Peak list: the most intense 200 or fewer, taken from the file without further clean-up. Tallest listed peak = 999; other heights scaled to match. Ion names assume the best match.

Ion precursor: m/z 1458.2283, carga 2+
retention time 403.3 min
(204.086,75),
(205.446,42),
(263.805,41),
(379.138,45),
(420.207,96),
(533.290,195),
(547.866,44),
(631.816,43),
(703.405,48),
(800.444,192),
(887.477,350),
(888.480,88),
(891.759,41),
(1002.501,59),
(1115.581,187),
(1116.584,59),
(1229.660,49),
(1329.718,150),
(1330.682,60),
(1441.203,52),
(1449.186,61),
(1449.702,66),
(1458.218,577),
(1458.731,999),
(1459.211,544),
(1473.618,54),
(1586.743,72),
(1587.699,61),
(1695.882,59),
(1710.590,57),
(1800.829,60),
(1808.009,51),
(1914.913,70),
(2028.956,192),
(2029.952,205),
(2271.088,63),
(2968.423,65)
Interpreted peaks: 379.14 = b3, 420.21 = y4, 533.29 = y5, 703.41 = y7, 800.44 = y8, 887.48 = y9, 888.48 = y9+i, 1002.50 = y10, 1115.58 = y11, 1116.58 = y11+i, 1329.72 = y13, 1449.19 = precursor-H2O^2, 1458.22 = precursor^2, 1458.73 = precursor^2+i, 1473.62 = b13, 1586.74 = b14, 1800.83 = b16, 1808.01 = y17, 2028.96 = b18, 2029.95 = b18+i
Possible peptides:
  FC[+57.0215]ASEVNSNVLDHITIIDSPGILSGEK, 0.90
Elemental formula: C126H203N33O44S
Theoretical neutral mass: 2914.4382 Da
Matched intensity: 72%
Source protein: Uncharacterized protein (TRIADDRAFT_18691, B3RLI5)

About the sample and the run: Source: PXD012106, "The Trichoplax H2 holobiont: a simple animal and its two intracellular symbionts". Derived from Trichoplax sp. H2. FASP digestion of pooled Trichoplax (10 or 30 animals), 0.8-3 ug peptide, nanoLC 75 cm C18 column with 460 min gradient, Q Exactive Plus. Conditions of this sample: material: whole animals. Digested with trypsin. The fragments were produced by HCD.